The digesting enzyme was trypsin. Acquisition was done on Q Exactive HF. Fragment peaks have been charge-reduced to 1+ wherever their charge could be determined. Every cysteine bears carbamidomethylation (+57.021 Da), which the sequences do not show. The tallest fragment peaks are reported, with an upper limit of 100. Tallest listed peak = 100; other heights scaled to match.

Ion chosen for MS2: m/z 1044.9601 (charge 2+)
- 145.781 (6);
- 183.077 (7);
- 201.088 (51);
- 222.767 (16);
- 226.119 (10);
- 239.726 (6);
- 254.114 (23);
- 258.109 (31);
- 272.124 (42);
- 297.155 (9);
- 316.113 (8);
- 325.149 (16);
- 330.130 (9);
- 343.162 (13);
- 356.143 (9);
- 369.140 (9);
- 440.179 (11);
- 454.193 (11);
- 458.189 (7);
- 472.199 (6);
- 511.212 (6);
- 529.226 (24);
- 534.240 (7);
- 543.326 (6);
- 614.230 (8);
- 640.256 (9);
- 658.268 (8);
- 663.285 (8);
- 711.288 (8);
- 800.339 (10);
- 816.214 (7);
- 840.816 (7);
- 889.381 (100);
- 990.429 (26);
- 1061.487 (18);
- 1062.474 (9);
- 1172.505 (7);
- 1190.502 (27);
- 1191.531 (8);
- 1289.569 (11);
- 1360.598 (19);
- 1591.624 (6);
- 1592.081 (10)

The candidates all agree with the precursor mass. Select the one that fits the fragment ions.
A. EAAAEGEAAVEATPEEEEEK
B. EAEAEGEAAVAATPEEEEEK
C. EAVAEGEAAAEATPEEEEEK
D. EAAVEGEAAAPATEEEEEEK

A, EAAAEGEAAVEATPEEEEEK. Matched b and y ions by option: 14 for A, 6 for B, 6 for C and 5 for D.

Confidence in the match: very strong, 99%
Fragment ions:
* 183.077 = b2-18
* 201.088 = b2
* 254.114 = b3-18
* 258.109 = AEG internal
* 272.124 = b3
* 316.113 = EGE internal
* 325.149 = b4-18
* 343.162 = b4
* 356.143 = PEE internal
* 454.193 = b5-18
* 472.199 = b5
* 511.212 = b6-18
* 529.226 = b6
* 534.240 = y4
* 614.230 = PEEEE internal
* 640.256 = b7-18
* 658.268 = b7
* 663.285 = y5
* 711.288 = b8-18
* 800.339 = b9
* 889.381 = y7
* 990.429 = y8
* 1172.505 = y10-18
* 1190.502 = y10
* 1289.569 = y11
* 1360.598 = y12